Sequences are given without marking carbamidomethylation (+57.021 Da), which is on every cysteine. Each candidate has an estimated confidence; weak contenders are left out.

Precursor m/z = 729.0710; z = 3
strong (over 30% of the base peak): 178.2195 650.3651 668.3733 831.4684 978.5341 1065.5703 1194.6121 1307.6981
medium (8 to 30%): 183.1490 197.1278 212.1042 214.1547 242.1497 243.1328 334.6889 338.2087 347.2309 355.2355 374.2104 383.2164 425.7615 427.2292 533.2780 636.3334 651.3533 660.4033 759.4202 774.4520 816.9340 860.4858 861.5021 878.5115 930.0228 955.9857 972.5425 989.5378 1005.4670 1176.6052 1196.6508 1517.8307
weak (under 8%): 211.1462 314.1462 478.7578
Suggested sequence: QLLQANPILESFGNAK(+114.04)TVK - 0.98
Mods: a diglycine remnant of ubiquitin on K16
Calculated monoisotopic mass: 2184.1903 Da
Bonds covered: 11 of 18
Source protein: Myosin-10 (MYH10, P35580)
Residues: 217-235
Observed mass: 2184.191 Da
Residues the ladder does not order: Q1-L2, Q4-N6, P7-I8, A15-K16, T17-K19
Annotation:
y3 +TVK: 347.2309
y5 +AK(+114.04): 660.4033
y6 +N: 774.4520
y7 +G: 831.4684
y8 +F: 978.5341
y9 +S: 1065.5703
y10 +E: 1194.6121
y11 +L: 1307.6981
y13 +PI: 1517.8307
y13^2+: 759.4202
y17^2+: 972.5425
b2 +QL: 242.1497
b3 +L: 355.2355
b6 +QAN: 668.3733
b8 +PI: 878.5115
y10-H2O: 1176.6052
b3-NH3: 338.2087
b6-H2O: 650.3651
b6-NH3: 651.3533
a2: 214.1547
int(PI-CO): 183.1490
int(PI): 211.1462
int(NP): 212.1042
int(LE): 243.1328
int(QAN): 314.1462
int(LQAN): 427.2292

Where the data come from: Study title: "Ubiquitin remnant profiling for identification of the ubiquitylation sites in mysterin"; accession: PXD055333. The biological material was derived from Homo sapiens. Sample details: strain: HEK293T; material: cells; genotype: mysterin RZ finger mutant (H4509A) overexpression; extract: K-ε-GG ubiquitin remnant peptide enrichment. Cleaved with trypsin. MS/MS on Orbitrap Fusion Lumos, fragmentation by HCD.